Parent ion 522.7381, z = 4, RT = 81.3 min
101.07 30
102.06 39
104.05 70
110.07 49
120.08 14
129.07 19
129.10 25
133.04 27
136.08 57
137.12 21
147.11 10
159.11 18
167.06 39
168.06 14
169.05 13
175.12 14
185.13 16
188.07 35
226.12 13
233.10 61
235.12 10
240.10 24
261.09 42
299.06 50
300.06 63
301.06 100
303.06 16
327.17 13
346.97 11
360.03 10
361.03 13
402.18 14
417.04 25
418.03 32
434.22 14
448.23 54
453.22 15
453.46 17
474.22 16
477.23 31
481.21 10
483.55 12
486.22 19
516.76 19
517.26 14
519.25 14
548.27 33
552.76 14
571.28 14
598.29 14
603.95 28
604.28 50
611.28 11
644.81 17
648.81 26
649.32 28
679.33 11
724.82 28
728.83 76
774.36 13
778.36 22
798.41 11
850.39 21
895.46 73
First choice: MEQGSVC(+57.02)TYHPGAVHC(+57.02)VR (99%)
Elemental formula: C86H134N28O27S3; Monoisotopic mass: 2086.9135 Da; Precursor error: +4.7 ppm; Cleavages seen: 12 of 17; Observed mass: 2086.923 Da; Order taken from the database: M1-E2, G4-S5, G12-V14, C16-V17
Annotated peaks:
  101.07 immonium Q
  102.06 immonium E
  104.05 immonium M
  110.07 immonium H
  133.04 immonium C(cam)
  136.08 immonium Y
  175.12 y1
  226.12 int(PGA)
  233.10 a2
  261.09 b2
  327.17 y5-NH3++
  402.18 int(TYH)
  434.22 y3
  448.23 y8++
  486.22 y12+++
  516.76 y9++
  519.25 y13+++
  571.28 y4
  598.29 y10++
  648.81 y11++
  649.32 y11++ iso1
  728.83 y12++
  778.36 y13++
  798.41 y7
  850.39 y15++
  895.46 y8

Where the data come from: Species sampled: Homo sapiens. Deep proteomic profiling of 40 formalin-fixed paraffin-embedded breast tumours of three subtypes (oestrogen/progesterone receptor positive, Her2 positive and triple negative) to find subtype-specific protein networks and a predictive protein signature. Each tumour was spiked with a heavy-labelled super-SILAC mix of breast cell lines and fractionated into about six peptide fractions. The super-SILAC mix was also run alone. Sample details: material: breast tumour tissue (FFPE) spiked with super-SILAC mix. Fragmentation was done with HCD.